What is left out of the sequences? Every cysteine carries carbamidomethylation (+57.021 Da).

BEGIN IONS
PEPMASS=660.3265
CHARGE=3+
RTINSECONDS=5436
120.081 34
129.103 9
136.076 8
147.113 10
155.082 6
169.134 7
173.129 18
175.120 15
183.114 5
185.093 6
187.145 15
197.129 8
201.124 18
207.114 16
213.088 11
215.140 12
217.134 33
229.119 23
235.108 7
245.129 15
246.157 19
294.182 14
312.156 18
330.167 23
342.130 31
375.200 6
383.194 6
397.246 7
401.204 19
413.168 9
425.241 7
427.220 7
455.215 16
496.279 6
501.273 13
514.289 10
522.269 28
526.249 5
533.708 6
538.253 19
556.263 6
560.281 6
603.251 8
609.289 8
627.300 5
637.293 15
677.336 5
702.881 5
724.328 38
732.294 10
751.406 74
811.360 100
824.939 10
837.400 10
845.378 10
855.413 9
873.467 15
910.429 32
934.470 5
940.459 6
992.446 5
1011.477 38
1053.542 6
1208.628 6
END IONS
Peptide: IDTIAPDEITVSSDFEAR, probability 99%
Formula: C85H135N21O33
Theoretical neutral mass: 1977.9531 Da
Mass error: +2.3 ppm
Explained intensity: 60%
Backbone bonds with an ion: 14 of 17
Organism: Homo sapiens
Measured neutral mass: 1977.958 Da
Annotation: imm(F) 120.08, y1 175.12, int PD-CO 185.09, int TI-CO 187.15, int TI-H2O 197.13, a2 201.12, int PD 213.09, int TI 215.14, b2 229.12, y2 246.16, b3-H2O 312.16, b3 330.17, int PDE 342.13, y3 375.20, int DTIA 401.20, int APDE 413.17, b4-H2O 425.24, int PDEI 455.22, b5-H2O 496.28, b5 514.29, y4 522.27, int PDEIT 556.26, y11^2+ 627.30, y5 637.29, y6 724.33, y7 811.36, b8-H2O 837.40, b8 855.41, y8 910.43, y9 1011.48

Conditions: Source species: Homo sapiens. The proteins were cleaved with trypsin. Peptides were fragmented with HCD and the spectra were recorded on Q Exactive.